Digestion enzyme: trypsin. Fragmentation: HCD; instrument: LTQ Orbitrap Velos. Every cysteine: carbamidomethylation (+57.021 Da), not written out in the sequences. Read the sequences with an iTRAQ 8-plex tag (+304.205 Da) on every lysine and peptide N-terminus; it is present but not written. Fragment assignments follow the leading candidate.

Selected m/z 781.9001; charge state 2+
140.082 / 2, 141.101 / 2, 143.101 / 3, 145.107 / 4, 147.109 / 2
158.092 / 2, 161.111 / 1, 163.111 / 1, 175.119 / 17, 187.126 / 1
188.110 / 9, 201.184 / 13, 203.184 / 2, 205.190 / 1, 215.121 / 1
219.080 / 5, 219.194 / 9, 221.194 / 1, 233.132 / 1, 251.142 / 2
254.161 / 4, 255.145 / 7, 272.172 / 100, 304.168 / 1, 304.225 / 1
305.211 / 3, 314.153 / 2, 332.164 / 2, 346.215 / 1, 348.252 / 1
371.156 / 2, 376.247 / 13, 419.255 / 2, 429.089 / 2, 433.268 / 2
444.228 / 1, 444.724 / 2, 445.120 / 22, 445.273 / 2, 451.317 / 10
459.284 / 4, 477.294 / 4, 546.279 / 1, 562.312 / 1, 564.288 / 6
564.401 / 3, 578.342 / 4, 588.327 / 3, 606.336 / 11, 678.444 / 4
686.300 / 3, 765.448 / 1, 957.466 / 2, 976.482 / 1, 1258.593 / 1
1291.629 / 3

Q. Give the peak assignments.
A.
y1 175.119
y2 272.172
y9 957.466
b1 376.247
b2 477.294
b3 606.336
b7 976.482
b10 1291.629
y1-17 158.092
y2-18 254.161
y2-17 255.145
b2-18 459.284
b3-18 588.327
a1 348.252
a3 578.342
internal EPGS 371.156
intact tag 305.211

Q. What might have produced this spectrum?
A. ATEPGSEVTDPR
ID confidence: near certain

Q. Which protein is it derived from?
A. DNA-directed RNA polymerase I subunit RPA34 (Polr1g, A6J8M5, Rattus norvegicus), residues 415 to 426.

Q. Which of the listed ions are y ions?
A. y1, y2 and y9.